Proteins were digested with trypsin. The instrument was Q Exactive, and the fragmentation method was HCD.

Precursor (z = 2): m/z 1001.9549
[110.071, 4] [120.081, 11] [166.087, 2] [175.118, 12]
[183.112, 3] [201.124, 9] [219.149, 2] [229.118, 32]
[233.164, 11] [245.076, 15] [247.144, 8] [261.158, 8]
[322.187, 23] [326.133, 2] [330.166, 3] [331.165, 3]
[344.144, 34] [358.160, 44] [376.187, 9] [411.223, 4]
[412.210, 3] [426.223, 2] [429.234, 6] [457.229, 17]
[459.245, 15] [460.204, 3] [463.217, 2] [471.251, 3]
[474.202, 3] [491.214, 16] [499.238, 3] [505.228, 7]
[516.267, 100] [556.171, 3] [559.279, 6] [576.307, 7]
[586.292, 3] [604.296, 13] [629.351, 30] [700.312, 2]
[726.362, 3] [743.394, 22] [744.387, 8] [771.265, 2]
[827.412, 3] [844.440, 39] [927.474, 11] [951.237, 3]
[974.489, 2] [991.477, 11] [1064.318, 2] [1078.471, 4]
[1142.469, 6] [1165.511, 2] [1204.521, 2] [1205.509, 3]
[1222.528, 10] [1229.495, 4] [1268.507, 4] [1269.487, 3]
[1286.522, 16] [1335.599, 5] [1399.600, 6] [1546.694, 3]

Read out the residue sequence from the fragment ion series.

The neutral mass is 2001.895 Da for the 2+ precursor at m/z 1001.9549.

y series (read from the C-terminus; start 19.018, water plus a proton):
y1 175.118: +156.100 = R
y2 322.187: +147.069 = F
y3 459.245: +137.058 = H
y4 516.267: +57.022 = G
y5 629.351: +113.084 = L/I
y6 743.394: +114.043 = N
y7 844.440: +101.046 = T
y8 991.477: +147.037 = M(+15.99)
y9 1142.469: +150.992 = C(+47.98)
y10 1229.495: +87.026 = S
y11 1286.522: +57.027 = G
y12 1399.600: +113.078 = L/I
The last y ion falls 603.30 short of MH+, which corresponds to a gap, not read here

b ladder, read from the N-terminal end, beginning with a proton (1.007):
b2 229.118: +228.111 = perhaps D + L/I, or E + V, or M + P (order unknown)
b3 358.160: +129.042 = E
b4 457.229: +99.069 = V
b5 604.296: +147.067 = F

Together the steps give [228.111]EVFLGSC[+47.9847]M[+15.9949]TNLGHFR, with each open stretch written as its mass. I and L are not distinguished.

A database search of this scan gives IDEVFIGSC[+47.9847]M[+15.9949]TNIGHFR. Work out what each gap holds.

ID weighs 228.111, for the gap of 228.111.
Its calculated mass is 2001.892 Da, and the precursor gives 2001.895.

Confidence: 0.90
Peak assignments: 516.267: y4, 358.160: b3, 844.440: y7, 344.144: int(DEV), 229.118: b2, 629.351: y5, 322.187: y2, 743.394: y6, 457.229: b4, 1286.522: y11, 491.214: int(DEVF), 245.076: int(DE), 459.245: y3, 604.296: b5, 175.118: y1, 991.477: y8, 120.081: F immonium, 927.474: y8-CH4SO, 233.164: int(FI-CO), 1222.528: y11-CH4SO, 376.187: int(EVF), 201.124: a2, 247.144: int(VF), 261.158: int(FI), 429.234: a4, 1399.600: y12, 1142.469: y9, 1229.495: y10, 110.071: H immonium, 1078.471: y9-CH4SO, 1268.507: y11-H2O, 1269.487: y11-NH3, 499.238: y4-NH3, 827.412: y7-NH3, 586.292: b5-H2O, 726.362: y6-NH3, 330.166: a3, 219.149: int(VF-CO), 326.133: int(DEV-H2O), 700.312: y12++